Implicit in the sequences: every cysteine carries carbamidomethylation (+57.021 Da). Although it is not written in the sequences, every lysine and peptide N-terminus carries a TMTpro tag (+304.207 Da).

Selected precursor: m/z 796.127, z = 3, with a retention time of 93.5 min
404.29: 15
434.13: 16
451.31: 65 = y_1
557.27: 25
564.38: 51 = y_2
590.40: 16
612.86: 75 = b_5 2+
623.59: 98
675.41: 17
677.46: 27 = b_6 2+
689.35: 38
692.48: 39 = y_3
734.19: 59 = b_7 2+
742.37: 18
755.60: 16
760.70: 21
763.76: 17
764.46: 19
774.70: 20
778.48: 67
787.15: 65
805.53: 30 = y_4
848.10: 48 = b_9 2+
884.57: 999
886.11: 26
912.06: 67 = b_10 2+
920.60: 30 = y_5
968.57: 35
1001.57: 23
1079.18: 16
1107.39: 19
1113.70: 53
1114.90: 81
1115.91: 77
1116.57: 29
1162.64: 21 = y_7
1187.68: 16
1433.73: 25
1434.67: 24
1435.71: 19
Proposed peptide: EKENDELDIQLK (99%)
Chemical formula: C86[13C]21H179N19[15N]6O34 | Calculated mass: 2385.3573 Da | Share of listed intensity explained: 21% | Bond coverage: 7 of 11 | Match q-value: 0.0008 | Protein match: Protein diaphanous homolog 2 (DIAPH2, O60879) | Organism: Homo sapiens | Precursor neutral mass: 2385.359 Da

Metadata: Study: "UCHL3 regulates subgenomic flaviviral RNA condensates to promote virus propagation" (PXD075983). The sample originates from Homo sapiens. Recorded for this sample: strain: HEK293; material: streptavidin pulldown of cell lysate; extract: biotinylated proteins (BASU proximity labelling, streptavidin enrichment); mixed conditions: ZIKV sfRNA-BoxB or control RNA motif, Zika virus or mock infection. Peptides were generated by digestion with trypsin. MS2 spectra: CID, acquired on Q Exactive HF. MS2 resolution: low (0.5 m/z tolerance).